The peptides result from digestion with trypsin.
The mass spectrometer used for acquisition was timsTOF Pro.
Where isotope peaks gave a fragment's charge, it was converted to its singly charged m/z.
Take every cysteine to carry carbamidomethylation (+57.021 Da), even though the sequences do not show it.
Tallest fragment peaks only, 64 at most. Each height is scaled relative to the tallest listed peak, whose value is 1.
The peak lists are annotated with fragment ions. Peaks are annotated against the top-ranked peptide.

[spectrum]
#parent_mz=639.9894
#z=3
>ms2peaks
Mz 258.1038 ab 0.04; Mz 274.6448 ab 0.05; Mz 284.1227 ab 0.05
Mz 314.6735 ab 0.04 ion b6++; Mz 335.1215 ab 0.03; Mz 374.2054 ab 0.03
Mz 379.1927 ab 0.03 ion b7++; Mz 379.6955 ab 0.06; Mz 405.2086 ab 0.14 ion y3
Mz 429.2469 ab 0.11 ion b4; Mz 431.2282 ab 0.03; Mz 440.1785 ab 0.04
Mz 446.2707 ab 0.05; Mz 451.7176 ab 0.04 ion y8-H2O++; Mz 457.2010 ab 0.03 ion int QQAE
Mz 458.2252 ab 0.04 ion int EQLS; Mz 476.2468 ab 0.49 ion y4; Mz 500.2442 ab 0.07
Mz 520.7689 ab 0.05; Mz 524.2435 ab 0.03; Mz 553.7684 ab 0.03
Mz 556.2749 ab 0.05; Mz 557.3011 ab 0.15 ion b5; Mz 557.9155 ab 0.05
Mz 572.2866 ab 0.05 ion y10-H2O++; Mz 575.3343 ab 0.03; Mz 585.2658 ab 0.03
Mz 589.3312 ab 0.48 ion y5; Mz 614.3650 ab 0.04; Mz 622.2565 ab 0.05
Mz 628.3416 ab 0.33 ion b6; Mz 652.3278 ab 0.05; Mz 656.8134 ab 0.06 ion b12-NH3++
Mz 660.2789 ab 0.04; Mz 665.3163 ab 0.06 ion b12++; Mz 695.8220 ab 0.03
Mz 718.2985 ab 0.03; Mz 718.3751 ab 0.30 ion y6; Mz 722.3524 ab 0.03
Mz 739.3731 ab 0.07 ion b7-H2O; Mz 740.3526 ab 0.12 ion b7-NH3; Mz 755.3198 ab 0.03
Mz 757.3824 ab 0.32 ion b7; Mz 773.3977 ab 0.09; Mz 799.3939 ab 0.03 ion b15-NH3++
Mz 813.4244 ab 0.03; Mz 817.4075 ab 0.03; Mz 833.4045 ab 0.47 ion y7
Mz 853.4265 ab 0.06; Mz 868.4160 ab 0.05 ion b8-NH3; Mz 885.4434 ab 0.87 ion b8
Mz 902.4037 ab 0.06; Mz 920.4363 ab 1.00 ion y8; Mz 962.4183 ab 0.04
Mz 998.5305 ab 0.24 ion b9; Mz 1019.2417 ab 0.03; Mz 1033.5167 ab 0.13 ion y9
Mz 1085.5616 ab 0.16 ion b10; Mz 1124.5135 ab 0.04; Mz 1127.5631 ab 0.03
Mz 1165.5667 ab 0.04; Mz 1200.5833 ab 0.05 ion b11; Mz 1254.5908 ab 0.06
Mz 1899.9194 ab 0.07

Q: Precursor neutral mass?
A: 1916.946 Da, found by subtracting 1.00728 from the m/z and multiplying the difference by 3.

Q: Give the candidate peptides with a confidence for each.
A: KATQQAEQLSN[Deamidated]ELATER
Confidence: secure, 99%